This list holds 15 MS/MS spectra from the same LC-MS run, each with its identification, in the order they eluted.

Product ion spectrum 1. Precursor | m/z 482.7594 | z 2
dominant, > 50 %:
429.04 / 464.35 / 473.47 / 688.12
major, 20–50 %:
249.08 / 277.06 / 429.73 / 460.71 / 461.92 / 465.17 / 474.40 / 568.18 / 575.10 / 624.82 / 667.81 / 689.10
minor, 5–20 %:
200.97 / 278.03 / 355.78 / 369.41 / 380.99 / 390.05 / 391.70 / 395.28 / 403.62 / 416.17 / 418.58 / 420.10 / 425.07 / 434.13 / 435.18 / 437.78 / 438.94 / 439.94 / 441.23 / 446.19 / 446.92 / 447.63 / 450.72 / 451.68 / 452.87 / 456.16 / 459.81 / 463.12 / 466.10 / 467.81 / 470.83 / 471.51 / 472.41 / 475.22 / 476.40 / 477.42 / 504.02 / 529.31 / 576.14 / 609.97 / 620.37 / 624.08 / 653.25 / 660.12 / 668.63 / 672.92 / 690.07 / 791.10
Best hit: IYLANQDK, 0.85
Molecular formula: C43H69N11O14; Error: +1.8 ppm; Backbone bonds with an ion: 2 of 7; Neutral mass: 963.504 Da; Stretches of unproven order: I1-Y2, L3-A4, N5-K8
Peaks accounted for:
| m/z | ion |
|---|---|
| 249.08 | a2 |
| 277.06 | b2 |
| 390.05 | y3 or b3 |
| 473.47 | parent-H2O^2 |
| 504.02 | y4 |
| 575.10 | y5 or b5 |
| 688.12 | y6 |

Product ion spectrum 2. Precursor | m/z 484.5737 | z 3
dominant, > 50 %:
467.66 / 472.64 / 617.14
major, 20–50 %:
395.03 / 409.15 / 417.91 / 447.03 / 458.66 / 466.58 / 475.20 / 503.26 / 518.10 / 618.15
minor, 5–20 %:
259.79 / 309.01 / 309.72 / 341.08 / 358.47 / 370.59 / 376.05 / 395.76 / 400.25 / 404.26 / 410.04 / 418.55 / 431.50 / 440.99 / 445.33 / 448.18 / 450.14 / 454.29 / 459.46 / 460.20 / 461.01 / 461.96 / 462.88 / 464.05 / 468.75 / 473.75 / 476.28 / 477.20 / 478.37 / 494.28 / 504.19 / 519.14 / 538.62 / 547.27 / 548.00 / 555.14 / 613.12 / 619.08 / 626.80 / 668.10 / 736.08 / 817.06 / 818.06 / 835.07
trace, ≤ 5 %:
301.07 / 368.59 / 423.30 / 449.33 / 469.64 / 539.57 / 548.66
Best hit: EAGTTM[+15.9949]EVVAAQTK, 0.99
Molecular formula: C59H102N16O24S; Error: +1.3 ppm; Backbone bonds with an ion: 8 of 13; Neutral mass: 1450.699 Da; Stretches of unproven order: E1-T4, Q12-K14
Peaks accounted for:
| m/z | ion |
|---|---|
| 309.01 | y6^2 |
| 358.47 | y7^2 |
| 368.59 | b7^2 |
| 376.05 | y3 |
| 409.15 | b8-H2O^2 |
| 417.91 | b8^2 |
| 423.30 | y8^2 |
| 447.03 | y4 |
| 458.66 | b9-H2O^2 |
| 460.20 | b5 |
| 467.66 | b9^2 |
| 494.28 | b10-H2O^2 |
| 503.26 | b10^2 |
| 518.10 | y5 |
| 519.14 | y5+i |
| 547.27 | y10^2 |
| 617.14 | y6 |
| 618.15 | y6+i |
| 736.08 | b7 |
| 835.07 | b8 |

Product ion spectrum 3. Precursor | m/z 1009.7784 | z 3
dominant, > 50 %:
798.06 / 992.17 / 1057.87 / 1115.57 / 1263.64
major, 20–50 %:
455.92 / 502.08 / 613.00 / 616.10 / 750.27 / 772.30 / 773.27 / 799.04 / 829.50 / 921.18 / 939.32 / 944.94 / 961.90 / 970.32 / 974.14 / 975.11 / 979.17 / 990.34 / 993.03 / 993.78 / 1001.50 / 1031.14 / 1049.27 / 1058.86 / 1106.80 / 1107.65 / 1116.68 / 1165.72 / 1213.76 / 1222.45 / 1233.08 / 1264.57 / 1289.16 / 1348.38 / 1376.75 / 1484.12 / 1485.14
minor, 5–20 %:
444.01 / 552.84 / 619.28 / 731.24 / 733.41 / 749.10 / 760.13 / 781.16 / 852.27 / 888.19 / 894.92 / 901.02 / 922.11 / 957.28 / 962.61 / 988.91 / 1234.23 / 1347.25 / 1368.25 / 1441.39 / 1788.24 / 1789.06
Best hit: [-17.0265]-QTGGEENVDAEKENPVNESEEKEPEEK, 0.99
Molecular formula: C123H191N33O56; Error: +0.7 ppm; Backbone bonds with an ion: 14 of 26; Neutral mass: 3026.313 Da; Stretches of unproven order: Q1-T2, N7-V8, A10-E13, P15-V16, N17-E18, S19-E20, E21-E23, P24-E25
Peaks accounted for:
| m/z | ion |
|---|---|
| 455.92 | b5 |
| 502.08 | y4 |
| 552.84 | y9^2 |
| 613.00 | y5-H2O |
| 772.30 | y13^2 |
| 781.16 | b8-NH3 |
| 798.06 | b8 |
| 799.04 | b8+i |
| 829.50 | y14^2 |
| 888.19 | y7 |
| 901.02 | y23^3 |
| 939.32 | y25^3 |
| 962.61 | b18^2 |
| 1057.87 | y18^2 |
| 1115.57 | y19^2 |
| 1222.45 | y21^2 |
| 1263.64 | b23^2 |
| 1347.25 | y11 |
| 1348.38 | y11+i |
| 1376.75 | b25^2 |
| 1441.39 | b26^2 |

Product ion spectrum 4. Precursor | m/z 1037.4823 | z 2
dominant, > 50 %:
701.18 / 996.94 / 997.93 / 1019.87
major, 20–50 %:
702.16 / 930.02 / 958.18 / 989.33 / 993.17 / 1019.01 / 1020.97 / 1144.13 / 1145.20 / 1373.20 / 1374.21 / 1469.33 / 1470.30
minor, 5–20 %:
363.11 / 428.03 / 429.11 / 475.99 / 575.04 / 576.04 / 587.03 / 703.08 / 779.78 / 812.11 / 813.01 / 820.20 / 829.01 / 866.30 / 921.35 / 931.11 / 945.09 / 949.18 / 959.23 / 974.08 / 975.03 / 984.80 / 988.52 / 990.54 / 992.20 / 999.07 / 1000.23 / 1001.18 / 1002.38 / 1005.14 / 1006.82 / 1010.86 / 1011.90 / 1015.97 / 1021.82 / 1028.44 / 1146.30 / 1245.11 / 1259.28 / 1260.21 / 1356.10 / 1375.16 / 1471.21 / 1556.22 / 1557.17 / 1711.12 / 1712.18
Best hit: SQQSSSPLDGEEQPQIESK, 0.99
Molecular formula: C84H136N24O37; Error: +0.1 ppm; Backbone bonds with an ion: 8 of 18; Neutral mass: 2072.950 Da; Stretches of unproven order: S1-S6, P7-L8, G10-E11, P14-Q15, E17-K19
Peaks accounted for:
| m/z | ion |
|---|---|
| 363.11 | y3 |
| 475.99 | y4 |
| 587.03 | b6-H2O or y5-NH3 |
| 701.18 | y6 |
| 702.16 | y6+i |
| 812.11 | y7-NH3 |
| 829.01 | y7 |
| 930.02 | b9 |
| 931.11 | b9+i |
| 958.18 | y8 |
| 959.23 | y8+i |
| 984.80 | y18-H2O^2 |
| 1028.44 | parent-H2O^2 |
| 1144.13 | y10 |
| 1145.20 | y10+i |
| 1245.11 | b12 |
| 1259.28 | y11 |
| 1356.10 | b13-NH3 |
| 1373.20 | b13 |
| 1374.21 | b13+i |
| 1469.33 | y13 |

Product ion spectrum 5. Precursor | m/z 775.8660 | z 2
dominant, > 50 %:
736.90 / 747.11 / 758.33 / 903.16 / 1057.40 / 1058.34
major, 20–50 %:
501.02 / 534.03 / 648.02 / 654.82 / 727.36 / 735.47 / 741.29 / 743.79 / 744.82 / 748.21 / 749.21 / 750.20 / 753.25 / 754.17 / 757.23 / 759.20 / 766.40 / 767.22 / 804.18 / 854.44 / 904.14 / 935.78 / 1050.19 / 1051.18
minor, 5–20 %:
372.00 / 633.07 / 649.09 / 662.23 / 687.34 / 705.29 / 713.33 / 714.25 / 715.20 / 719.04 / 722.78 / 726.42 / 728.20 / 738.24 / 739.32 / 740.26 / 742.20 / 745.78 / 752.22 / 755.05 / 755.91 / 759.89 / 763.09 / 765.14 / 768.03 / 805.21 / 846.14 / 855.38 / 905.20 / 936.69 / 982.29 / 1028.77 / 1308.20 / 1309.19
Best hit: LEEEFGVNVEEEK, 0.99
Molecular formula: C67H103N15O27; Error: +1.7 ppm; Backbone bonds with an ion: 8 of 12; Neutral mass: 1549.717 Da; Stretches of unproven order: L1-E2, E10-K13
Peaks accounted for:
| m/z | ion |
|---|---|
| 372.00 | b3 |
| 501.02 | b4 |
| 534.03 | y4 |
| 633.07 | y5 |
| 648.02 | b5 |
| 649.09 | b5+i |
| 654.82 | y11^2 |
| 747.11 | y6 |
| 748.21 | y6+i |
| 766.40 | parent-H2O^2 |
| 804.18 | b7 |
| 805.21 | b7+i |
| 846.14 | y7 |
| 903.16 | y8 |
| 904.14 | y8+i |
| 1050.19 | y9 |
| 1051.18 | y9+i |

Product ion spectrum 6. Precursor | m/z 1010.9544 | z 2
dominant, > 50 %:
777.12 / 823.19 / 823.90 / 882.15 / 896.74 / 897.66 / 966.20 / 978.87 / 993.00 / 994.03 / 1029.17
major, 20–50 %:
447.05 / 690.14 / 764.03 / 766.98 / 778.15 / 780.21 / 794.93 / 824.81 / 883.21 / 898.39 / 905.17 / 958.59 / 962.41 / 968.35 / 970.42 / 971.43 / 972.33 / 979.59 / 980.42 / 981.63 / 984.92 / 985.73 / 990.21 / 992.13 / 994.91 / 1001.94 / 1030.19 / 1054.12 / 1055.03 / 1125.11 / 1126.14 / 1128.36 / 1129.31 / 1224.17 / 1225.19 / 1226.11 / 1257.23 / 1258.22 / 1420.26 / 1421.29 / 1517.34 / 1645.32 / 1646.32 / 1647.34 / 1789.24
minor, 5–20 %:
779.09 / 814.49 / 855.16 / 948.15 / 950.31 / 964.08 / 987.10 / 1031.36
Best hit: VEM[+15.9949]PGAYEVFSSEM[+15.9949]TVGR, 0.90
Molecular formula: C86H133N21O31S2; Error: +1.2 ppm; Backbone bonds with an ion: 8 of 17; Neutral mass: 2019.894 Da; Stretches of unproven order: V1-E2, P4-A6, S12-R18
Peaks accounted for:
| m/z | ion |
|---|---|
| 690.14 | y6-H2O |
| 764.03 | b7 |
| 794.93 | y7 |
| 823.19 | y15^2 |
| 882.15 | y8 |
| 883.21 | y8+i |
| 896.74 | y16^2 |
| 992.13 | b9 |
| 1001.94 | parent-H2O^2 |
| 1029.17 | y9 |
| 1030.19 | y9+i |
| 1128.36 | y10 |
| 1129.31 | y10+i |
| 1257.23 | y11 |
| 1420.26 | y12 |
| 1421.29 | y12+i |
| 1645.32 | y15 |
| 1646.32 | y15+i |

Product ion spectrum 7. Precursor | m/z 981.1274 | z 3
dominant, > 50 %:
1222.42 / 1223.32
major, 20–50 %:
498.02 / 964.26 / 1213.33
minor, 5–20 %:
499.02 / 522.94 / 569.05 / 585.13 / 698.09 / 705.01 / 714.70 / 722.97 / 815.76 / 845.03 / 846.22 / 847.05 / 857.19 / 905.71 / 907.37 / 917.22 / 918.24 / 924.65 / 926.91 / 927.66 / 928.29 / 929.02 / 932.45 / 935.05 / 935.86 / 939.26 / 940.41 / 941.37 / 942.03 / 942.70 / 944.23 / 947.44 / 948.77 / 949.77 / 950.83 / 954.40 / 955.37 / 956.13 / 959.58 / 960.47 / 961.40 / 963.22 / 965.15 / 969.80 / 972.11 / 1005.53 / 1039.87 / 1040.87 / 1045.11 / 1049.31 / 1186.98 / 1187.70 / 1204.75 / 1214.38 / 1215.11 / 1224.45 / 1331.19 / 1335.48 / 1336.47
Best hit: VAAASAAQC[+57.0215]LHAPM[+15.9949]VDTWTVM[+15.9949]EAPEPR, 0.90
Molecular formula: C125H197N35O41S3; Error: +1.2 ppm; Backbone bonds with an ion: 6 of 26; Neutral mass: 2940.360 Da; Stretches of unproven order: V1-W18, M21-E22, P24-E25, P26-R27
Peaks accounted for:
| m/z | ion |
|---|---|
| 498.02 | y4 |
| 499.02 | y4+i |
| 569.05 | y5 |
| 845.03 | y7 |
| 846.22 | y7+i |
| 944.23 | y8 |
| 948.77 | b18^2 |
| 1039.87 | b20-H2O^2 |
| 1045.11 | y9 |
| 1186.98 | b22^2 |
| 1213.33 | y10-H2O or b23-H2O^2 |
| 1222.42 | b23^2 |
| 1335.48 | b25^2 |

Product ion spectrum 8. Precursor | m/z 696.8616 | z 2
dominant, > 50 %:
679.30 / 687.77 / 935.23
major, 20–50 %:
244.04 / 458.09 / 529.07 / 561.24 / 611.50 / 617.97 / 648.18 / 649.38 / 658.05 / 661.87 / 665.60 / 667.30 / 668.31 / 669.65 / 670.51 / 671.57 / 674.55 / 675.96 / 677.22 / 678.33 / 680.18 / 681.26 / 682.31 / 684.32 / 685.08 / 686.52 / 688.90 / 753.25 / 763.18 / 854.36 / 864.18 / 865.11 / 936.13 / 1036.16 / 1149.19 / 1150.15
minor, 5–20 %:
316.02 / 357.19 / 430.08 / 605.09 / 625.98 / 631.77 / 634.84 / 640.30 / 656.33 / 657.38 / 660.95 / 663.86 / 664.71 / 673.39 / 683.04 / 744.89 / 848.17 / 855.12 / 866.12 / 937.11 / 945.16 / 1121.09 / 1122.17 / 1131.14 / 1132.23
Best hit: ASLWATDYQLPK, 0.99
Molecular formula: C65H97N15O19; Error: +0.1 ppm; Backbone bonds with an ion: 8 of 11; Neutral mass: 1391.709 Da; Stretches of unproven order: A1-S2, Y8-Q9, P11-K12
Peaks accounted for:
| m/z | ion |
|---|---|
| 244.04 | y2 or a3 |
| 357.19 | y3 |
| 430.08 | a4 |
| 458.09 | b4 |
| 529.07 | b5 |
| 561.24 | y9^2 |
| 617.97 | y10^2 |
| 648.18 | y5 |
| 687.77 | parent-H2O^2 |
| 763.18 | y6 |
| 864.18 | y7 |
| 935.23 | y8 |
| 936.13 | y8+i |
| 1036.16 | b9 |
| 1149.19 | b10 |

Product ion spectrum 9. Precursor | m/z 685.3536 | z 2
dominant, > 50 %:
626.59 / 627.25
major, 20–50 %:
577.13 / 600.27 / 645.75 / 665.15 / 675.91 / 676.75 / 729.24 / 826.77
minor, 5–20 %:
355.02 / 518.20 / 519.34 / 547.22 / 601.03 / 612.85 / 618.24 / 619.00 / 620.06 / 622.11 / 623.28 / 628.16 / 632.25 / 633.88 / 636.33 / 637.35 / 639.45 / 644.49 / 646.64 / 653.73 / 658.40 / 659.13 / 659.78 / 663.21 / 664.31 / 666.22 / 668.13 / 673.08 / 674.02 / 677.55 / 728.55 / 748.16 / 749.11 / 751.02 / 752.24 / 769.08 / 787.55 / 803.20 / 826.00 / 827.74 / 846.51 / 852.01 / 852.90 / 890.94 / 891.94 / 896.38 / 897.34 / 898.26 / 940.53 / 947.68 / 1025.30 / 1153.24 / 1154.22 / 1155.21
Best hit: IQLYTENYQVV, 0.90
Molecular formula: C63H96N14O20; Error: +0.1 ppm; Backbone bonds with an ion: 6 of 10; Neutral mass: 1368.693 Da; Stretches of unproven order: I1-L3, N7-Y8
Peaks accounted for:
| m/z | ion |
|---|---|
| 355.02 | b3 |
| 518.20 | b4 |
| 519.34 | b4+i |
| 619.00 | b5 |
| 620.06 | b5+i |
| 622.11 | y5 |
| 748.16 | b6 |
| 749.11 | b6+i |
| 751.02 | y6 |
| 852.01 | y7 |
| 852.90 | y7+i |
| 1025.30 | b8 |
| 1153.24 | b9 |

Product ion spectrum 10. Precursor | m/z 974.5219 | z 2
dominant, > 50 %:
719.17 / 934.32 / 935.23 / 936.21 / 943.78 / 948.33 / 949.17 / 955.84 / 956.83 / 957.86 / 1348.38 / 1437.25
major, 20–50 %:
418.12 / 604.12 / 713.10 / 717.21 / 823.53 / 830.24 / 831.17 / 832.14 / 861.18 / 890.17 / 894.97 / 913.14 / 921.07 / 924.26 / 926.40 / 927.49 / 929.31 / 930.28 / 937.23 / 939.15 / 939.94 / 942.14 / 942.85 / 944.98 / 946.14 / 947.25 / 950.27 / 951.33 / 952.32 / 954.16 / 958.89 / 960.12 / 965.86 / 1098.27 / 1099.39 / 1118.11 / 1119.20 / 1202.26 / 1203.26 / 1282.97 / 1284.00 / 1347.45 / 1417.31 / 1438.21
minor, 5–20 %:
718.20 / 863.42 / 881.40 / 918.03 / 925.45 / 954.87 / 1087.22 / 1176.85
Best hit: STIASASQDGTVIIWTVAK, 0.90
Molecular formula: C86H142N22O29; Error: -1.1 ppm; Backbone bonds with an ion: 7 of 18; Neutral mass: 1947.029 Da; Stretches of unproven order: S1-Q8, G10-T11, T16-K19
Peaks accounted for:
| m/z | ion |
|---|---|
| 418.12 | y4 |
| 604.12 | y5 |
| 717.21 | y6 |
| 830.24 | y7 |
| 861.18 | b9 |
| 929.31 | y8 |
| 1202.26 | y11 |

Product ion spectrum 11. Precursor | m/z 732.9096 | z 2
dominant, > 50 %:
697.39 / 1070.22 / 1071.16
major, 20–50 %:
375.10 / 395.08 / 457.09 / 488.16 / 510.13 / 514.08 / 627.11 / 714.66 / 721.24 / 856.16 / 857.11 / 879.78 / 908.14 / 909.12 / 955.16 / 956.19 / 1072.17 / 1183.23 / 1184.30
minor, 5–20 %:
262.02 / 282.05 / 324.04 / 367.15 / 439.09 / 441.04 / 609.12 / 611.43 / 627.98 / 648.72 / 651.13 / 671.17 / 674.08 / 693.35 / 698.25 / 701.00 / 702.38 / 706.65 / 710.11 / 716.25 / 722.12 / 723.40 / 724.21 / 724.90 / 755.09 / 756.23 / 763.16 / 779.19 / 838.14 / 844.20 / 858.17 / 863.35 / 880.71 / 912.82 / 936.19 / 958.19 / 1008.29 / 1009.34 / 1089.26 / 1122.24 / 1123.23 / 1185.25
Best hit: APLIDVTQLGYFK, 0.99
Molecular formula: C70H109N15O19; Error: +1.5 ppm; Backbone bonds with an ion: 10 of 12; Neutral mass: 1463.805 Da; Stretches of unproven order: Y11-K13
Peaks accounted for:
| m/z | ion |
|---|---|
| 282.05 | b3 |
| 367.15 | a4 |
| 395.08 | b4 |
| 439.09 | y3-H2O |
| 457.09 | y3 |
| 510.13 | b5 |
| 514.08 | y4 |
| 609.12 | b6 or y5-H2O |
| 627.11 | y5 |
| 648.72 | y11^2 |
| 697.39 | y12^2 |
| 710.11 | b7 |
| 755.09 | y6 |
| 838.14 | b8 or y7-H2O |
| 856.16 | y7 |
| 857.11 | y7+i |
| 955.16 | y8 |
| 1008.29 | b10 |
| 1009.34 | b10+i |
| 1070.22 | y9 |
| 1071.16 | y9+i |
| 1183.23 | y10 |
| 1184.30 | y10+i |

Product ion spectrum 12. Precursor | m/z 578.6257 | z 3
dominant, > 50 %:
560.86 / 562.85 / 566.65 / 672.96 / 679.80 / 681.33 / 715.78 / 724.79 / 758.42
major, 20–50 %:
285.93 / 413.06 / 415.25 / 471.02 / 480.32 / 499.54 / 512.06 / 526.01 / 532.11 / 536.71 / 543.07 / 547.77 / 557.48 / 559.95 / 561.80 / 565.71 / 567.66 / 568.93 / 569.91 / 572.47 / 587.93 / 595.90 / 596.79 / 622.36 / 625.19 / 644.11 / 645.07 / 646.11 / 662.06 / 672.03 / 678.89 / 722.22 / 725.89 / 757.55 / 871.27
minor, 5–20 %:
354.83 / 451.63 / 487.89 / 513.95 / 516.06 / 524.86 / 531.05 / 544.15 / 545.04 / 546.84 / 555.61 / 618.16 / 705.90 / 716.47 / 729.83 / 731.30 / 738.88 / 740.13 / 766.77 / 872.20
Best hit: DGLSGLVM[+15.9949]LGLTDDPSK, 0.90
Molecular formula: C73H124N18O28S; Error: -0.0 ppm; Backbone bonds with an ion: 8 of 16; Neutral mass: 1732.855 Da; Stretches of unproven order: D1-L3, G5-L6, M8-L9, D13-K17
Peaks accounted for:
| m/z | ion |
|---|---|
| 285.93 | b3 |
| 451.63 | b9^2 |
| 480.32 | b10^2 |
| 536.71 | b11^2 |
| 543.07 | b6 |
| 546.84 | y10^2 |
| 560.86 | y5 |
| 561.80 | y5+i |
| 645.07 | b13^2 or y6-NH3 |
| 662.06 | y6 |
| 681.33 | y13^2 |
| 724.79 | y14^2 |

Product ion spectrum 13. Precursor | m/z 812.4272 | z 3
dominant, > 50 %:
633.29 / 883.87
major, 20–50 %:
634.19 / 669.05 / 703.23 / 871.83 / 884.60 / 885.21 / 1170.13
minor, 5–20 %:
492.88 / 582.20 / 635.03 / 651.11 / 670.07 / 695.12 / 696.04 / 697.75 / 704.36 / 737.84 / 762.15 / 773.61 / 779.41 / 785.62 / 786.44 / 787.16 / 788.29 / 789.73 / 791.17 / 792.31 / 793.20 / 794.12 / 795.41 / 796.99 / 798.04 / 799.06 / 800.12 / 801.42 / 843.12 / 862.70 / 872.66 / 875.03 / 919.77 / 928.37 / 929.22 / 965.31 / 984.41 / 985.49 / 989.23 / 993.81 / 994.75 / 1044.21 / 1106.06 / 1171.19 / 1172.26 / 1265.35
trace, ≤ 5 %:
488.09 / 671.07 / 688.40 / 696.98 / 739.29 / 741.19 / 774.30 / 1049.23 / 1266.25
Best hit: SYVVGYFPEQPPSPGSGLLSVVR, 0.90
Molecular formula: C113H171N27O33; Error: +2.7 ppm; Backbone bonds with an ion: 4 of 22; Neutral mass: 2434.260 Da; Stretches of unproven order: S1-Y6, F7-P8, E9-Q10, P11-S13, P14-R23
Peaks accounted for:
| m/z | ion |
|---|---|
| 492.88 | y10^2 |
| 633.29 | y13^2 |
| 669.05 | b6 |
| 670.07 | b6+i |
| 762.15 | y15^2 |
| 801.42 | y16-H2O^2 |
| 883.87 | y17^2 |

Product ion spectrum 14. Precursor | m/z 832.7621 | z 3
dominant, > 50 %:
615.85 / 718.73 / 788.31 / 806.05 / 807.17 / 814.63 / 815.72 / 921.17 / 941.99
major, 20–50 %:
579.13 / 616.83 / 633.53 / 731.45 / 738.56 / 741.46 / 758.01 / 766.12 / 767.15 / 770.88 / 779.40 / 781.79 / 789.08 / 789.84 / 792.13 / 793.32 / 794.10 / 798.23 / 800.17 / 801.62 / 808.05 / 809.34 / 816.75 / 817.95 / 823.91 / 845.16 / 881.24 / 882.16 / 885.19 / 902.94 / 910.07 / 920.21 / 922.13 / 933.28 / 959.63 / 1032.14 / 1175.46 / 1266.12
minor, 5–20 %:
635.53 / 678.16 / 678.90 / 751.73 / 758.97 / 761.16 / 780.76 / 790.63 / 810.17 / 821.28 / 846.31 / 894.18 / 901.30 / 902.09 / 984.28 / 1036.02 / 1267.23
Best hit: FGEVNFIIDSGSPLVDGAVDGFLK, 0.90
Molecular formula: C115H174N26O36; Error: +2.4 ppm; Backbone bonds with an ion: 10 of 23; Neutral mass: 2495.264 Da; Stretches of unproven order: F1-V4, N5-I7, S10-S12, P13-L14, G17-A18, D20-K24
Peaks accounted for:
| m/z | ion |
|---|---|
| 579.13 | y5 |
| 615.85 | y12^2 |
| 633.53 | b12^2 |
| 678.16 | y6 |
| 731.45 | y15^2 |
| 738.56 | b14^2 |
| 788.31 | b15^2 |
| 806.05 | y8 |
| 807.17 | b7 |
| 808.05 | b7+i |
| 845.16 | y17^2 |
| 902.09 | y18^2 or b8-H2O |
| 910.07 | b18^2 |
| 920.21 | b8 |
| 921.17 | y9 |
| 922.13 | y9+i |
| 959.63 | b19^2 |
| 1032.14 | y20^2 |
| 1175.46 | b23^2 or y23^2 |

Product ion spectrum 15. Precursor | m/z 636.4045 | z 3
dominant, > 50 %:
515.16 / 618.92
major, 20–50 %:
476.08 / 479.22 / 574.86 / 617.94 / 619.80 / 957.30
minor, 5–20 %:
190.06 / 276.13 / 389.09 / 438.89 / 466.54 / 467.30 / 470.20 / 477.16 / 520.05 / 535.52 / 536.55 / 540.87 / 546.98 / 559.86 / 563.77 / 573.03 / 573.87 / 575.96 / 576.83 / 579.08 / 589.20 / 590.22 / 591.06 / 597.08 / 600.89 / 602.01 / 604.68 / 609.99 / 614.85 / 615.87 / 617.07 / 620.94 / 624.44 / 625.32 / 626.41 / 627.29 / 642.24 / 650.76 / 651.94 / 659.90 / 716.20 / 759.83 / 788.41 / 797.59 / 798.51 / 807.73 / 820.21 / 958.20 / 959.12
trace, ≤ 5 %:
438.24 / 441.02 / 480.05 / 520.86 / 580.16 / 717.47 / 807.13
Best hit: ISIPLILSLPATVLSLTR, 0.90
Molecular formula: C89H159N21O24; Error: +2.6 ppm; Backbone bonds with an ion: 8 of 17; Neutral mass: 1906.192 Da; Stretches of unproven order: I1-I3, P4-L7, S8-L9, P10-A11, T12-V13, T17-R18
Peaks accounted for:
| m/z | ion |
|---|---|
| 276.13 | y2 |
| 389.09 | y3 |
| 476.08 | y4 |
| 477.16 | y4+i |
| 479.22 | y9^2 |
| 515.16 | b10-H2O^2 |
| 559.86 | b11^2 |
| 579.08 | y11^2 |
| 589.20 | y5 |
| 590.22 | y5+i |
| 650.76 | b13-H2O^2 |
| 659.90 | b13^2 |
| 716.20 | b14^2 |
| 759.83 | b15^2 |
| 797.59 | y15^2 |
| 957.30 | y9 |
| 958.20 | y9+i |

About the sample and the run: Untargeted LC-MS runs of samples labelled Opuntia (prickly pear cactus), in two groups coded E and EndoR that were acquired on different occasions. Digestion of the proteins employed trypsin. Fragmentation was done with CID. Fragments were measured at unit resolution, so match them within 0.5 m/z.